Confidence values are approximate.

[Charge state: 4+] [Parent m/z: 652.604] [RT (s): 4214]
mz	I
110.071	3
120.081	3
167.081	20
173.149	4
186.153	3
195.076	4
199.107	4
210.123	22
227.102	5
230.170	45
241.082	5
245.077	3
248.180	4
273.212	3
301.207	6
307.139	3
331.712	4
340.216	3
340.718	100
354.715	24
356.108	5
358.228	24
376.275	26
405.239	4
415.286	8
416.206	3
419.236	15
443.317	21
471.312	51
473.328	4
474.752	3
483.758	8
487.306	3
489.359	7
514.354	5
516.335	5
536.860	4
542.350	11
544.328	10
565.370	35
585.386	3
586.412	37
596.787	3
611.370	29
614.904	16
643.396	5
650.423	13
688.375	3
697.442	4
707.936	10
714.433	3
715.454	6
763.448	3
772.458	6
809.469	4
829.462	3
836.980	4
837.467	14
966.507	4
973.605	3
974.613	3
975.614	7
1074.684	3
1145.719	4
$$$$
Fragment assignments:
  199.11 int PE-CO
  227.10 int PE
  230.17 tag ion
  245.08 int ED
  273.21 a1
  301.21 b1
  340.22 b2-H2O
  358.23 b2
  376.28 y1
  415.29 int GK[+229.1629]
  443.32 a3
  471.31 b3
  487.31 int K[+229.1629]E
  489.36 y2
  514.35 a4
  536.86 y5++
  542.35 b4
  544.33 int GK[+229.1629]E
  565.37 y6++
  586.41 y3
  611.37 b5-H3PO4
  614.90 y7++
  643.40 int VGK[+229.1629]E
  650.42 y8++
  697.44 y4-H2O
  707.94 y9++
  715.45 y4
  763.45 y10-H2O++
  772.46 y10++
  836.98 y11++
  837.47 b7-H3PO4
  966.51 b8-H3PO4
Ranked matches:
* [+229.1629]-AGLAS[+79.9663]PEEEDAVGK[+229.1629]EPLK[+229.1629], near certain
Bond coverage: 15 of 17 | Protein's organism: Homo sapiens | Stretches of unproven order: S5-E7

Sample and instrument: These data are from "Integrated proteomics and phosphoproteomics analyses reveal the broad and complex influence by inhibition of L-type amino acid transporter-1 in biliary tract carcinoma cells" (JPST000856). The biological material was derived from Homo sapiens. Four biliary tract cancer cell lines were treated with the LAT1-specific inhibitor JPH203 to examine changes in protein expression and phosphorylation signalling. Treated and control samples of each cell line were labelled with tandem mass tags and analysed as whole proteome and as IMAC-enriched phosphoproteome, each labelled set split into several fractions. The sample: strain: HuCCT1; material: biliary tract cancer cells; extract: IMAC phosphopeptide enrichment. Digestion protease: trypsin. Spectrometer: Q Exactive.